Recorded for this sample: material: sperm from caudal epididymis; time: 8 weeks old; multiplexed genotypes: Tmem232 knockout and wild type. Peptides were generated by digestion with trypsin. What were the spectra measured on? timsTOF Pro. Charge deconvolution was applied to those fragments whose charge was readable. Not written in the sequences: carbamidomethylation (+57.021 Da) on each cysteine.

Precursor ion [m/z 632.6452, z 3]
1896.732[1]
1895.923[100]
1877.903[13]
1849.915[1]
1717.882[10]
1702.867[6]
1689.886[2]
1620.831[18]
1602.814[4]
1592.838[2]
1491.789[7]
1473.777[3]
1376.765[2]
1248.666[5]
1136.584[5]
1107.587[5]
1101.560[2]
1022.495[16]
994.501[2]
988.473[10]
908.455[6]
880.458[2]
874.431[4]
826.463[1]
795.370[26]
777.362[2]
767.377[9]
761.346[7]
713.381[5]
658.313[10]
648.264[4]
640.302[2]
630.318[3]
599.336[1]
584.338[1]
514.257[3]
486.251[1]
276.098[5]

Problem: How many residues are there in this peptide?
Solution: Residue count: 16.

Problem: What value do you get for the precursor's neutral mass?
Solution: 1894.914 Da, i.e. (m/z − 1.00728) × 3.

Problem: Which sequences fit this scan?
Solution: IREDGSHINIIKDEPC
Estimated probability: 99%

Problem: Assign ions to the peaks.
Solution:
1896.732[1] unassigned
1895.923[100] precursor
1877.903[13] unassigned
1849.915[1] unassigned
1717.882[10] b15
1702.867[6] unassigned
1689.886[2] a15
1620.831[18] b14
1602.814[4] b14-H2O
1592.838[2] a14
1491.789[7] b13
1473.777[3] b13-H2O
1376.765[2] b12
1248.666[5] b11
1136.584[5] unassigned
1107.587[5] unassigned
1101.560[2] y9
1022.495[16] b9
994.501[2] a9
988.473[10] y8
908.455[6] b8
880.458[2] a8
874.431[4] y7
826.463[1] unassigned
795.370[26] b7
777.362[2] b7-H2O
767.377[9] a7
761.346[7] y6
713.381[5] unassigned
658.313[10] b6
648.264[4] y5
640.302[2] b6-H2O
630.318[3] a6
599.336[1] unassigned
584.338[1] unassigned
514.257[3] b4
486.251[1] int(IKDE)
276.098[5] y2

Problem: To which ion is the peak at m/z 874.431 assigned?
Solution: m/z 874.431 represents y7, namely the last 7 residues (IIKDEPC), charge 1+.

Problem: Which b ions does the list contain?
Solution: b4, b6, b7, b8, b9, b11, b12, b13, b14 and b15.

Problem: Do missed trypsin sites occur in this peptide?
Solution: 2, C-terminal to R2 and K12.